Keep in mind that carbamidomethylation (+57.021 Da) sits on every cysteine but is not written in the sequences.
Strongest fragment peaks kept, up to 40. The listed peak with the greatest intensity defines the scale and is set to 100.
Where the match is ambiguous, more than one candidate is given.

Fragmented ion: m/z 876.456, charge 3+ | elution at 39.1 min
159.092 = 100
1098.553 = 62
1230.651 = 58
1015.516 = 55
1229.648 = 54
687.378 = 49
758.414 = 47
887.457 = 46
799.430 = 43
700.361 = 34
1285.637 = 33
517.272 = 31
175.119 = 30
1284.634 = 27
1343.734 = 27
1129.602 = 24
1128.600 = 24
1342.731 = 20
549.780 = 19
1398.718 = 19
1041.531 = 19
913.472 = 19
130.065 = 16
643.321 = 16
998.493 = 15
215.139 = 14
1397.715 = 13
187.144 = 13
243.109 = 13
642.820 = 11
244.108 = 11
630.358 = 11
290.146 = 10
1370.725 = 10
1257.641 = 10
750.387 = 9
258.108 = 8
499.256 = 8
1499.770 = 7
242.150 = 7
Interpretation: RVEESVVNQGWITLQEAGINLDR at M+1
Match confidence: 90%
Not ruled out: none in contention
Matched intensity: 95% | Cleavages seen: 16 of 22 | Taxon: Escherichia coli | Order taken from the database: R1-V6, N20-L21
Peak annotations: y1 at 175.119 | y2 at 290.146 | y4 at 517.272 | y5 at 630.358 | y6 at 687.378 | y7 at 758.414 | y8 at 887.457 | y9 at 1015.516 | y10 at 1128.600 | y11 at 1229.648 | y12 at 1342.731 | b6 at 700.361 | b7 at 799.430 | b8 at 913.472 | b9 at 1041.531 | b10 at 1098.553 | b10++ at 549.780 | b11 at 1284.634 | b11++ at 642.820 | b12 at 1397.715 | y4-H2O at 499.256 | y9-NH3 at 998.493 | int IT-CO at 187.144 | int IT at 215.139 | int LQ at 242.150 | int NQ at 243.109 | int GW at 244.108 | int QE at 258.108 | immonium W at 159.092 | b11++ iso1 at 643.321 | y10 iso1 at 1129.602 | y11 iso1 at 1230.651 | b11 iso1 at 1285.637 | y12 iso1 at 1343.734 | b12 iso1 at 1398.718

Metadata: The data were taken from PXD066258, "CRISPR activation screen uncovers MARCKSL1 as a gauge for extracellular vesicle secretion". Sample from Homo sapiens. Protein cleavage by trypsin. How were the ions fragmented? By HCD.